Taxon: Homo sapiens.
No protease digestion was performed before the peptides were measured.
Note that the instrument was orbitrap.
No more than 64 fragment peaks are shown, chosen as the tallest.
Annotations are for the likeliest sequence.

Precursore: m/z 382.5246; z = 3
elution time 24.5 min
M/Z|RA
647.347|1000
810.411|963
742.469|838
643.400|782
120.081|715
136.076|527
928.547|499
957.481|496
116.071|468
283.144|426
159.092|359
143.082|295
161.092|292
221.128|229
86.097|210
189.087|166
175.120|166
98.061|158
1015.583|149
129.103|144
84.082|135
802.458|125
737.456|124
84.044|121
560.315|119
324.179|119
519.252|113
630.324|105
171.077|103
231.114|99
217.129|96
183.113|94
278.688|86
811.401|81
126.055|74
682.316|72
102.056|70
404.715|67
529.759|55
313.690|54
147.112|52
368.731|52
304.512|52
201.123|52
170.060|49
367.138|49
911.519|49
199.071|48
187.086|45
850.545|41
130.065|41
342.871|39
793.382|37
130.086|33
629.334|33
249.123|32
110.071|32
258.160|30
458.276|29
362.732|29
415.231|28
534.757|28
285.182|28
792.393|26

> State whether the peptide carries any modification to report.
The answer is no.

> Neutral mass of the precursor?
1144.552 Da, calculated as (m/z − 1.00728) × 3.

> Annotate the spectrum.
147.112 (y1 +K); 560.315 (y4 +QRE); 647.347 (y5 +S); 324.179 (y5++); 810.411 (y6 +Y); 957.481 (y7 +F); 189.087 (b2 +ST); 129.103 (y1-H2O); 130.086 (y1-NH3); 415.231 (y3-NH3); 629.334 (y5-H2O); 630.324 (y5-NH3); 792.393 (y6-H2O); 793.382 (y6-NH3); 171.077 (b2-H2O); 161.092 (a2); 221.128 (int(TF-CO)); 231.114 (int(TF-H2O)); 249.123 (int(TF)); 84.044 (imm. E-H2O); 84.082 (imm. K-NH3); 102.056 (imm. E); 120.081 (imm. F); 136.076 (imm. Y)

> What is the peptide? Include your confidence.
STFYSQREK
Confidence: 0.99

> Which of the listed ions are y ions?
y1, y4, y5, y6 and y7.

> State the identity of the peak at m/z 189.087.
The peak at m/z 189.087 comes from b2, that is, the first 2 residues (ST), charge 1+.